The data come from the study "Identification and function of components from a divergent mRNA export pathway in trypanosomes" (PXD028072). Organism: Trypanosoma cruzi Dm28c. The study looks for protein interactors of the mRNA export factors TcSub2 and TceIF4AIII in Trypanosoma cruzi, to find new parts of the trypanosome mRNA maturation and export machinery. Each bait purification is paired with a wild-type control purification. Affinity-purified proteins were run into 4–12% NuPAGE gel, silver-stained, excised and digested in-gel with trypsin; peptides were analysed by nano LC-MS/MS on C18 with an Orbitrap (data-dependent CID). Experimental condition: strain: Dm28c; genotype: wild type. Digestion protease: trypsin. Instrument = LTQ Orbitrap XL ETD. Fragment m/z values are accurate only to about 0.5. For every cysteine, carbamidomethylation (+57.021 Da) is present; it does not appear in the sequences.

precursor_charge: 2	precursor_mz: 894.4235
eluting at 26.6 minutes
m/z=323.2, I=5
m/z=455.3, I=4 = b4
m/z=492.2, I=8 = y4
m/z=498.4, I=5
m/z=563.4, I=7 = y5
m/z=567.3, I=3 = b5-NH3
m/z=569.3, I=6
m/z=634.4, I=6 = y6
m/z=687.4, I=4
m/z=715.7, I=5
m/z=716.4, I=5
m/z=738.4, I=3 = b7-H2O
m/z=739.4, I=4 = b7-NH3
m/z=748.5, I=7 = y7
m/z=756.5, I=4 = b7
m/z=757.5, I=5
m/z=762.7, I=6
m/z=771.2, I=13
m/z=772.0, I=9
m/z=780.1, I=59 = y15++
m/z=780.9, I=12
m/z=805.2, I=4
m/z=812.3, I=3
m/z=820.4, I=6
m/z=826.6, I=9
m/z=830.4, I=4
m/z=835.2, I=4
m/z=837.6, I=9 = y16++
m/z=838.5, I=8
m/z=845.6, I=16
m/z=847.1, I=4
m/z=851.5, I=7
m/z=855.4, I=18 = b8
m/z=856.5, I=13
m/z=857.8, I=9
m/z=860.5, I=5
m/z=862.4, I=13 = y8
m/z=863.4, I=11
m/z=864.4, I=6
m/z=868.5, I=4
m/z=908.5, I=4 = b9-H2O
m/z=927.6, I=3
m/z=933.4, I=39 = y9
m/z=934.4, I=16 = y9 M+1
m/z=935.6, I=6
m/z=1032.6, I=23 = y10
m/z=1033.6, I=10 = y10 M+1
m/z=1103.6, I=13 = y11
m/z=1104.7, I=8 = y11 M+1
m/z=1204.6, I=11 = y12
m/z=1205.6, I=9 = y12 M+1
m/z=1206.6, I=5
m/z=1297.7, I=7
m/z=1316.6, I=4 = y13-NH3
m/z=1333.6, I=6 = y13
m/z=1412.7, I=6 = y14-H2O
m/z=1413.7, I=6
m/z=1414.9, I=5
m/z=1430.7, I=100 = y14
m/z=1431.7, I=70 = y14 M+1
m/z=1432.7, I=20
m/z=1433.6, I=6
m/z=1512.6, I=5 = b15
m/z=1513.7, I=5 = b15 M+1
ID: NDKPETAVANNAASEEK
Chance of being right: 99%
Mods: none | Chemical formula: C72H118N22O31 | Calculated mass: 1786.8333 Da | Error: -0.5 ppm | Cleavages seen: 14 of 16 | Neutral mass: 1786.832 Da | Residues whose order the peaks leave open: S14-E15, E16-K17